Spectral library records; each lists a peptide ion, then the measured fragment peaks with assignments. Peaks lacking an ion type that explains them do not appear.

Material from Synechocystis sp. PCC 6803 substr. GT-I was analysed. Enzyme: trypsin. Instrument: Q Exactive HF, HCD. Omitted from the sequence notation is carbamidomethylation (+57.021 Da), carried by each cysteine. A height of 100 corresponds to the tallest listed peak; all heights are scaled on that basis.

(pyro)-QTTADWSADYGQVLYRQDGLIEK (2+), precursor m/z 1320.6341
258.145/31.8% (y2-H2O),276.155/41.0% (y2),288.119/19.7% (TAD internal),296.124/10.2% (b3-H2O),314.134/10.3% (b3),367.161/16.3% (b4-H2O),385.171/27.7% (b4),389.239/36.5% (y3),460.184/14.1% (ADWS internal),500.199/92.6% (b5),
559.345/84.7% (y5),658.282/15.3% (a6),686.278/53.8% (b6),755.300/10.7% (b7-H2O),773.308/23.6% (b7),826.337/12.9% (b8-H2O),841.449/58.2% (y14 2+),841.949/65.4% (y14 2+ M+1),934.478/10.3% (y16 2+),958.532/23.5% (y8),
977.991/13.3% (y17 2+),978.500/27.6% (y17 2+ M+1),1061.458/16.8% (b19-NH3 2+),1061.951/39.6% (b19-NH3 2+ M+1),1071.036/50.4% (y18 2+),1071.539/100.0% (y18 2+ M+1),1121.592/22.3% (y9),1234.678/34.2% (y10),1311.627/16.3% (precursor-H2O 2+),1312.130/43.7% (precursor-NH3 2+),
1333.747/17.9% (y11),1406.581/12.0% (b13),1461.802/8.8% (y12),1518.828/32.1% (y13),1681.888/31.2% (y14),1796.919/23.5% (y15),1867.969/17.4% (y16),1868.958/29.6% (y16 M+1),1954.994/25.1% (y17),1955.993/37.6% (y17 M+1),
2081.927/35.5% (b18),2082.922/59.8% (b18 M+1),2252.023/14.0% (b20),2253.028/25.3% (b20 M+1),2365.107/13.6% (b21),2366.111/29.8% (b21 M+1)
Probability correct: 99%

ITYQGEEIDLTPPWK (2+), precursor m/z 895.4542
136.076/37.4% (immonium Y),147.113/1.8% (y1),159.092/2.2% (immonium W),186.087/1.6% (QG internal),187.144/9.4% (a2),197.129/6.4% (b2-H2O),215.139/13.6% (b2),237.123/7.4% (TY-CO internal),265.119/4.5% (TY internal),284.139/2.2% (PW internal),
292.129/18.7% (YQ internal),315.130/2.2% (QGE internal),316.114/1.6% (GEE internal),333.194/2.3% (y2),349.151/2.3% (YQG internal),360.192/9.8% (b3-H2O),381.192/2.3% (PPW internal),393.177/3.6% (TYQ internal),430.245/7.3% (y3),444.173/1.6% (QGEE internal),
450.198/1.4% (TYQG internal),478.193/1.4% (YQGE internal),506.260/2.9% (b4),509.287/4.8% (y4-H2O),527.298/100.0% (y4),610.338/1.5% (y5-H2O),628.346/11.3% (y5),697.850/5.5% (y12-H2O 2+),741.429/5.2% (y6),788.385/1.7% (y13 2+),
803.355/1.9% (b7-H2O),821.368/2.6% (b7),856.456/14.4% (y7),969.541/9.2% (y8),1049.477/2.8% (b9),1098.584/9.9% (y9),1227.627/6.5% (y10),1266.639/2.8% (y11-H2O),1284.648/36.8% (y11),1394.690/2.1% (y12-H2O),
1395.683/7.3% (y12-NH3),1412.711/5.1% (y12),1575.766/4.4% (y13)
Probability correct: 99%

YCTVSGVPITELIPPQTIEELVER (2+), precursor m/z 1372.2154
304.161/1.0% (y2),312.192/1.5% (PIT internal),324.101/2.7% (b2),407.139/3.4% (b3-H2O),425.149/2.1% (b3),441.234/3.2% (PITE internal),506.206/2.5% (b4-H2O),516.314/1.5% (y4),524.219/1.1% (b4),554.319/9.5% (PITEL internal),
645.357/1.5% (y5),650.260/3.8% (b6-H2O),667.402/7.2% (PITELI internal),668.272/3.0% (b6),739.344/4.5% (a7),749.328/8.0% (b7-H2O),767.339/5.5% (b7),774.396/1.4% (y6),977.483/1.1% (b9),988.530/1.3% (y8),
1213.643/3.7% (y10),1292.685/1.9% (y11-H2O),1293.674/3.2% (y11-NH3),1310.696/100.0% (y11),1320.653/1.5% (b12),1415.726/1.0% (b13-H2O),1423.778/8.0% (y12),1433.734/1.9% (b13),1536.864/5.0% (y13),1665.906/3.2% (y14),
1766.955/6.6% (y15),1977.093/58.3% (y17),2133.189/2.3% (y19),2220.220/2.7% (y20)
Probability correct: 99%

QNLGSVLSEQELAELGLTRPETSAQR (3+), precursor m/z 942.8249
225.098/9.4% (b2-H2O),226.082/11.4% (b2-NH3),228.134/2.9% (NL internal),243.109/31.0% (b2),328.197/2.2% (a3),338.182/6.7% (b3-H2O),339.166/13.3% (b3-NH3),356.193/14.2% (b3),395.204/2.7% (b4-H2O),396.188/17.6% (b4-NH3),
413.214/2.5% (b4),482.234/3.0% (b5-H2O),483.219/8.8% (b5-NH3),500.246/3.6% (b5),562.294/3.8% (y5),581.304/5.2% (b6-H2O),582.287/6.6% (b6-NH3),599.313/2.6% (b6),608.327/5.1% (y11 2+),664.868/9.9% (y12 2+),
694.389/2.4% (b7-H2O),695.370/5.6% (b7-NH3),729.390/4.5% (y13 2+),764.908/11.0% (y14 2+),788.390/4.9% (y7),821.451/9.1% (y15 2+),885.972/9.4% (y16 2+),936.822/58.8% (precursor-H2O 3+),950.001/18.8% (y17 2+),1005.513/2.8% (y18-H2O 2+),
1006.022/3.8% (y18-H2O 2+ M+1),1014.522/24.7% (y18 2+),1049.032/2.4% (y19-H2O 2+),1049.531/6.8% (y19-NH3 2+),1058.038/100.0% (y19 2+),1105.574/6.2% (y20-H2O 2+),1114.580/93.2% (y20 2+),1164.115/27.6% (y21 2+),1198.622/4.5% (y11-NH3),1207.630/22.4% (y22 2+),
1227.135/2.8% (b23 2+),1236.142/64.7% (y23 2+),1292.685/27.9% (y24 2+),1349.701/2.9% (y25 2+)
Probability correct: 99%

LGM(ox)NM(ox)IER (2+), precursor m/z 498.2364
86.097/100.0% (immonium L/I),171.113/10.8% (b2),175.119/14.3% (y1),304.162/12.3% (y2),413.185/8.1% (y6 2+),417.245/15.2% (y3),661.293/8.3% (y5-NH3),678.321/13.5% (y5),818.386/23.8% (y7-CH4SO)
Probability correct: 99%